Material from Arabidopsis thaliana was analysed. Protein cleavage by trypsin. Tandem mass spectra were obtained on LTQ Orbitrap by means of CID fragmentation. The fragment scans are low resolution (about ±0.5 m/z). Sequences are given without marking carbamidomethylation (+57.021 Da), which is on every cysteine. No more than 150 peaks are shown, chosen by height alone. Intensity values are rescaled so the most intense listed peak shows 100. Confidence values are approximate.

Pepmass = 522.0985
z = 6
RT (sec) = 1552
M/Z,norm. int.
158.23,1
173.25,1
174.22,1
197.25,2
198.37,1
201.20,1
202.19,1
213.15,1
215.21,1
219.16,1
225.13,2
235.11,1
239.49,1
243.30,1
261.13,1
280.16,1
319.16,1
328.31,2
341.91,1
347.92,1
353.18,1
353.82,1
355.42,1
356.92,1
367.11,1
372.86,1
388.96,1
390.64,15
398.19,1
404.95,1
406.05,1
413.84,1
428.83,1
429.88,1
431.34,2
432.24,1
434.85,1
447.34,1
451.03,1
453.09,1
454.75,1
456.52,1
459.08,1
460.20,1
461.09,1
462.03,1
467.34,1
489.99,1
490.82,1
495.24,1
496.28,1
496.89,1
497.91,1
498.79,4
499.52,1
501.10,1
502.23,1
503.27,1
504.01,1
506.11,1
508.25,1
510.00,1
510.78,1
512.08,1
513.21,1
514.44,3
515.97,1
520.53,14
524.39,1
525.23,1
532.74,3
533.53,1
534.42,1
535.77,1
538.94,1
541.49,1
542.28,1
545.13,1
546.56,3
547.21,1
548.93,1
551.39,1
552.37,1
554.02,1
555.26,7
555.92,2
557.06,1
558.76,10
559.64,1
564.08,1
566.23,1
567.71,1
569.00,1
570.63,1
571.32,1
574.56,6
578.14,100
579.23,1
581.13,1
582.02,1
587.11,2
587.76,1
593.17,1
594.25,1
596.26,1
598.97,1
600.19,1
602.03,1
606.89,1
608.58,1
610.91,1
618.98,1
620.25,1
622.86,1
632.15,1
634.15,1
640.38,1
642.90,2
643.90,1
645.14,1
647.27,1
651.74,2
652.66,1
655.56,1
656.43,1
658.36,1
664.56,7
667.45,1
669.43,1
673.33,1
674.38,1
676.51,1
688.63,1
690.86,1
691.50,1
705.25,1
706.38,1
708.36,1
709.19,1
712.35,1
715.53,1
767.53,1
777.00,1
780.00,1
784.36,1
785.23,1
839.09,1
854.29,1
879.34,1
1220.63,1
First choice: ELPDANTRPEDLW(+31.99)AAHSKPVYPLPHNK, 25%
Peak annotations: 225.13 b2-H2O, 514.44 y14-H2O^3, 532.74 y9^2